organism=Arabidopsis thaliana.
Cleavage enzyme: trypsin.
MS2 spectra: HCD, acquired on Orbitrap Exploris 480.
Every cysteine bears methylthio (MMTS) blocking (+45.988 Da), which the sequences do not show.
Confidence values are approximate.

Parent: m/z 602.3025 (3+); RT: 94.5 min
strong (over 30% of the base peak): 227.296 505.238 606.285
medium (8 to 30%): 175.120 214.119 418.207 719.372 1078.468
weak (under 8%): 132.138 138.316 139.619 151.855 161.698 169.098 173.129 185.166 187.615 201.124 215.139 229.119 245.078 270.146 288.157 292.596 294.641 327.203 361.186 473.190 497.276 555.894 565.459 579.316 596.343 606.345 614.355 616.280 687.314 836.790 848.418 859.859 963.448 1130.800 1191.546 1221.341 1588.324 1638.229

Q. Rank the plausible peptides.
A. {"VNLSTVLDDEITSGADR": 0.99}

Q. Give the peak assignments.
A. [(606.285, "y6+"), (505.238, "y5+"), (214.119, "b2+"), (418.207, "y4+"), (175.120, "y1+"), (719.372, "y7+"), (1078.468, "y10+"), (963.448, "y9+"), (614.355, "b6+"), (215.139, "internal IT"), (497.276, "b5-H2O+"), (1191.546, "y11+"), (473.190, "internal LDDE"), (229.119, "internal LD"), (361.186, "y3+"), (327.203, "b3+"), (596.343, "b6-H2O+"), (173.129, "internal LS-CO"), (848.418, "y8+"), (270.146, "internal STV-H2O"), (288.157, "internal STV"), (245.078, "internal DE"), (294.641, "y6-H2O++"), (201.124, "internal LS")]

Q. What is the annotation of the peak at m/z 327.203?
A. Identity of m/z 327.203: b3+ - the first 3 residues (VNL), charge 1+.